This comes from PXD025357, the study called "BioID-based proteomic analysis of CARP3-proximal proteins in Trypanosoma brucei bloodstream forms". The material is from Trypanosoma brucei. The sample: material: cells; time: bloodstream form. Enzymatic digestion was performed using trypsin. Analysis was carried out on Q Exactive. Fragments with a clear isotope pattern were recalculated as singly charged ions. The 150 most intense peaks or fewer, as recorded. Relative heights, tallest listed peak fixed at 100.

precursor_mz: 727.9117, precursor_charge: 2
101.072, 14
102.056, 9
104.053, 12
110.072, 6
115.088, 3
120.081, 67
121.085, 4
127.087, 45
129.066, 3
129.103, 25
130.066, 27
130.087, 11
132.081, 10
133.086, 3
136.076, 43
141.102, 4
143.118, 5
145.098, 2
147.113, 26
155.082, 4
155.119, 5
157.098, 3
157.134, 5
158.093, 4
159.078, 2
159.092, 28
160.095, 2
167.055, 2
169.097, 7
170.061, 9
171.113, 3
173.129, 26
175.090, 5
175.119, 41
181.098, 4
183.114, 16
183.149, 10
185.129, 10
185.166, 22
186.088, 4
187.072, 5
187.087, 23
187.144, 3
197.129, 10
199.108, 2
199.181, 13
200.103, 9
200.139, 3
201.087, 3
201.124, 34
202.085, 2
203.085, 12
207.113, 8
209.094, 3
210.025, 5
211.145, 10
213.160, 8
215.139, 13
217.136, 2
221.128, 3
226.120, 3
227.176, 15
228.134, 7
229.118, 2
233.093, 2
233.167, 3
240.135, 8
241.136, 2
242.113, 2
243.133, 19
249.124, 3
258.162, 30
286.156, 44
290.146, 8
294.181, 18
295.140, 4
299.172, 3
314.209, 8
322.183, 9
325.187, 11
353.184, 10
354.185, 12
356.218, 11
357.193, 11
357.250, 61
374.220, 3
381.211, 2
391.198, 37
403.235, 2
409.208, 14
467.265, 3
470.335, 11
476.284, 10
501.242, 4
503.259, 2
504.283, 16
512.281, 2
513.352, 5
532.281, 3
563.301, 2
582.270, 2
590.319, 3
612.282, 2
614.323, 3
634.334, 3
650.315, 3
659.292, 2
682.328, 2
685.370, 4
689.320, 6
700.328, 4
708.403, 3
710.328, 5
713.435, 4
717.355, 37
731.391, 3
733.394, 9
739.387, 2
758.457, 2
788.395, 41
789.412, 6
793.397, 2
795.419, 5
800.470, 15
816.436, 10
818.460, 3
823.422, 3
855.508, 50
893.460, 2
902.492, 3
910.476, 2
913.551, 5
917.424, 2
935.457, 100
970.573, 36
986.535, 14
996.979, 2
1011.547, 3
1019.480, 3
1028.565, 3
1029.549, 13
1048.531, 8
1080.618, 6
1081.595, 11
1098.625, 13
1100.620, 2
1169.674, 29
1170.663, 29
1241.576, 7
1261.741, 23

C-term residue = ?
That is lysine (K).

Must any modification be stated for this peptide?
None.

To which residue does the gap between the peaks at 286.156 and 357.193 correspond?
A residue mass of 71.037, that of alanine (A), matches the observed gap of 71.037.

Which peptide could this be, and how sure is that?
1. VWAQGLSGWLPIK: 0.99

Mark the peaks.
147.113	y1
357.250	y3
470.335	y4
713.435	y6
800.470	y7
913.551	y8
970.573	y9
1098.625	y10
1169.674	y11
286.156	b2
357.193	b3
129.103	y1-H2O
130.087	y1-NH3
1080.618	y10-H2O
1081.595	y10-NH3
258.162	a2
299.172	internal-QGL
101.072	immonium Q
159.092	immonium W
160.095	immonium W iso1

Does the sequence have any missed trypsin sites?
No site was missed.

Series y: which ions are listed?
y1, y3, y4, y6, y7, y8, y9, y10 and y11.

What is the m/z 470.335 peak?
The signal at m/z 470.335 corresponds to y4, namely the last 4 residues (LPIK), charge 1+.